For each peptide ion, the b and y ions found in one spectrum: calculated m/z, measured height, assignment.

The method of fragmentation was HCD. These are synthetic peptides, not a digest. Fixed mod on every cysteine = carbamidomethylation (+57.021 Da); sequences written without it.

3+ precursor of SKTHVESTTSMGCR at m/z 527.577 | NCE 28
175.12 20 y1
216.13 60 b2
262.11 70 y4(2+)
277.16 30 b5(2+)
305.63 90 y5(2+)
317.18 20 b3
335.15 30 y2
341.68 160 b6(2+)
356.15 70 y6(2+)
385.20 100 b7(2+)
392.17 670 y3
406.67 10 y7(2+)
435.72 180 b8(2+)
454.24 110 b4
486.24 210 b9(2+)
523.21 560 y4
529.76 110 b10(2+)
553.31 80 b5
564.24 20 y10(2+)
595.28 40 b11(2+)
610.24 1000 y5
632.77 30 y11(2+)
682.35 90 b6
683.30 110 y12(2+)
711.29 410 y6
769.38 70 b7
812.34 80 y7
870.43 120 b8
899.37 150 y8
971.48 50 b9
1028.41 40 y9
1058.51 50 b10
1127.48 20 y10

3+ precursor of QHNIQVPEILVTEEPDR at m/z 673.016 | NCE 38
175.12 490 y1
266.12 130 b2
290.15 20 y2
311.16 50 b5(2+)
360.69 20 b6(2+)
380.17 160 b3
387.20 600 y3
409.22 40 b7(2+)
473.74 50 b8(2+)
493.25 210 b4
516.24 350 y4
530.28 30 b9(2+)
621.31 270 b5
645.28 310 y5
720.38 610 b6
746.33 1000 y6
845.40 690 y7
946.47 240 b8
958.48 350 y8
1059.56 100 b9
1071.57 130 y9
1200.61 40 y10
1297.66 60 y11

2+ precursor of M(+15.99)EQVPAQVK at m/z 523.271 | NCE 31
147.11 70 y1
246.18 70 y2
271.67 60 y5(2+)
277.09 160 b2
374.24 50 y3
405.14 310 b3
445.28 50 y4
504.21 80 b4
542.33 1000 y5
641.40 290 y6
769.46 140 y7
898.50 70 y8

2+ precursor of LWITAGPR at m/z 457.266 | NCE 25
272.17 290 y2
300.17 530 b2
329.19 70 y3
400.23 90 y4
400.72 30 y7(2+)
413.25 30 b3
501.28 440 y5
514.30 10 b4
614.36 1000 y6
800.44 100 y7

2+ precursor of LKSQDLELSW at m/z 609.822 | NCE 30
205.10 900 y1
242.19 100 b2
292.13 1000 y2
329.22 20 b3
405.21 40 y3
407.72 30 b7(2+)
457.28 30 b4
464.26 20 b8(2+)
507.78 30 b9(2+)
534.26 20 y4
572.30 100 b5
685.39 100 b6
814.43 300 b7
927.51 260 b8
1014.55 230 b9
1105.55 20 y9

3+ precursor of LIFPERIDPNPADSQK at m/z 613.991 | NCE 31
147.11 60 y1
227.18 440 b2
275.17 30 y2
323.16 110 y6(2+)
362.20 190 y3
374.24 20 b3
428.71 40 y8(2+)
477.23 90 y4
548.27 40 y5
620.82 30 y11(2+)
645.32 350 y6
685.34 30 y12(2+)
733.87 730 y13(2+)
807.40 1000 y14(2+)
856.42 380 y8
863.94 50 y15(2+)
984.55 50 b8